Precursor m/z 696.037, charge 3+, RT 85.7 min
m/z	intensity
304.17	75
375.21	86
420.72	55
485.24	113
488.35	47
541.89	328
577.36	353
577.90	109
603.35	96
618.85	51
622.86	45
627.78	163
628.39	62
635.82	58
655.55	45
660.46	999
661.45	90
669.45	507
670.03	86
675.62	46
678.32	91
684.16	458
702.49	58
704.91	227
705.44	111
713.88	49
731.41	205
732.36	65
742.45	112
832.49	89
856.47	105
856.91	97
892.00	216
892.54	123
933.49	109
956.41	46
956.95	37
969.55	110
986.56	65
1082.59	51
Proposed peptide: [TMTpro]-SLTYAELATTAGDLAER
Est. probability: 0.99
Could also be: n/a
PTMs: a TMTpro tag on the N-terminus | Molecular formula: C84[13C]7H149N21[15N]2O32 | Calculated monoisotopic mass: 2085.0915 Da | Bonds covered: 11 of 16 | Source protein: Putative fatty acid synthase (KY5_2506, A0A291Q7X1) | Residues: 22-38 | Precursor neutral mass: 2085.089 Da | Order not fixed by the main ion series: S1-E6
What each peak is: [(660.46, "y(6)"), (669.45, "b(10)-18(2+)"), (577.36, "b(8)(2+)"), (541.89, "b(7)(2+)"), (704.91, "b(11)-18(2+)"), (892.00, "b(15)(2+)"), (731.41, "y(7)"), (627.78, "b(9)(2+)"), (485.24, "b(6)(2+)"), (742.45, "b(12)(2+)"), (969.55, "b(6)"), (933.49, "y(9)"), (856.47, "b(14)(2+)"), (603.35, "y(5)"), (678.32, "b(10)(2+)"), (661.45, "y(6) 13C"), (832.49, "y(8)"), (375.21, "y(3)"), (304.17, "y(2)"), (732.36, "y(7) 13C"), (986.56, "y(10)-18"), (618.85, "b(9)-18(2+)"), (1082.59, "b(7)"), (713.88, "b(11)(2+)"), (488.35, "y(4)"), (956.41, "b(16)(2+)")]

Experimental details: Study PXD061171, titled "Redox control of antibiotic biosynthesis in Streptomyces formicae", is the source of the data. This one is from Streptomyces formicae. Sample details: material: whole-cell biomass; medium: SFM agar; time: 5 days growth. Digestion protease: trypsin. Acquisition: CID on Orbitrap Eclipse. MS2 resolution: low (0.5 m/z tolerance).